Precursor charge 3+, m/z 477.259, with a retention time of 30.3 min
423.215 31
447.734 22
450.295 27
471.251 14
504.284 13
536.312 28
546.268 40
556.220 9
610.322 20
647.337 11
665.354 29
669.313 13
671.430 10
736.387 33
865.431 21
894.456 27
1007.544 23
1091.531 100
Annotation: 536.312 y4, 665.354 y5, 736.387 y6, 865.431 y7, 1091.531 y9, 546.268 y9++, 610.322 y10++, 894.456 b8, 447.734 b8++, 1007.544 b9, 504.284 b9++, 647.337 y5-H2O, 471.251 precursor-H2O+++, 669.313 internal PEEAEL
Matches:
  PLKPEEAELFEK (prob. 0.99)
Mods: none
Elemental formula: C66H104N14O21
Bond coverage: 7 of 11
Source protein: Serine protease SPPA, chloroplastic (SPPA, Q9C9C0)

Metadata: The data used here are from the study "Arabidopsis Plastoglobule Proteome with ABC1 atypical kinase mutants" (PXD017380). Source species: Arabidopsis thaliana. Experimental condition: strain: Col-0; time: 2.5 weeks growth; medium: soil, 16 hour photoperiod. The digesting enzyme was trypsin. The instrument was Q Exactive.